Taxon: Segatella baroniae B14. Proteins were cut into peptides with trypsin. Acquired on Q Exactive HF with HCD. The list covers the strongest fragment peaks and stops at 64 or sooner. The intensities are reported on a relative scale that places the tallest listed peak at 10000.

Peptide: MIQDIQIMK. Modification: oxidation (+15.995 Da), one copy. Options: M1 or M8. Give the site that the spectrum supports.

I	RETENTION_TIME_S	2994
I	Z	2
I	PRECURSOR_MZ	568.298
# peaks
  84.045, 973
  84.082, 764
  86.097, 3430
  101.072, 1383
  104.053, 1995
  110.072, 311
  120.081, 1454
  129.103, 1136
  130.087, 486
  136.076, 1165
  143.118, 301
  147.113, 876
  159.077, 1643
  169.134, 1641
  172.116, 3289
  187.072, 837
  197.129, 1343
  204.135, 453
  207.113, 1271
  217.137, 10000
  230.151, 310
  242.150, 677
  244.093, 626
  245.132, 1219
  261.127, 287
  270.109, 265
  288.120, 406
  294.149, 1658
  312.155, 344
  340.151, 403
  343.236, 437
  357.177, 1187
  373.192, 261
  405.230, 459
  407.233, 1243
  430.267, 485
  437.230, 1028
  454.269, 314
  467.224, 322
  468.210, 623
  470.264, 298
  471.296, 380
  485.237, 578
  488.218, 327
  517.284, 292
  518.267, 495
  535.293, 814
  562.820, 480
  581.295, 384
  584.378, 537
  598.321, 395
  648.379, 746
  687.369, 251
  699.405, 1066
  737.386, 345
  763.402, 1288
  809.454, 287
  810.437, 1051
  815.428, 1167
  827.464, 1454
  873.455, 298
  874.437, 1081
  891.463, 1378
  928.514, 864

Take y2+ at 294.149, y6+ at 763.402 and y7+ at 891.463: this evidence fits M8 and not M1. M8 is the site: MIQDIQIM[+15.9949]K.

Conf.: confident, 99%
Fragment matches:
84.045,immonium Q-NH3
84.082,immonium K-NH3
86.097,immonium L/I
101.072,immonium Q
104.053,immonium M
129.103,y1-H2O+
130.087,y1-NH3+
147.113,y1+
217.137,a2+
230.151,y2-CH4SO+
242.150,internal IQ
244.093,internal QD
245.132,b2+
261.127,internal IM[+15.9949]
294.149,y2+
343.236,y3-CH4SO+
357.177,internal IQD
373.192,b3+
407.233,y3+
437.230,y7-H2O++
470.264,internal IQDI
471.296,y4-CH4SO+
485.237,internal QDIQ
488.218,b4+
517.284,y4-H2O+
518.267,y4-NH3+
535.293,y4+
584.378,y5-CH4SO+
648.379,y5+
699.405,y6-CH4SO+
763.402,y6+
827.464,y7-CH4SO+
873.455,y7-H2O+
874.437,y7-NH3+
891.463,y7+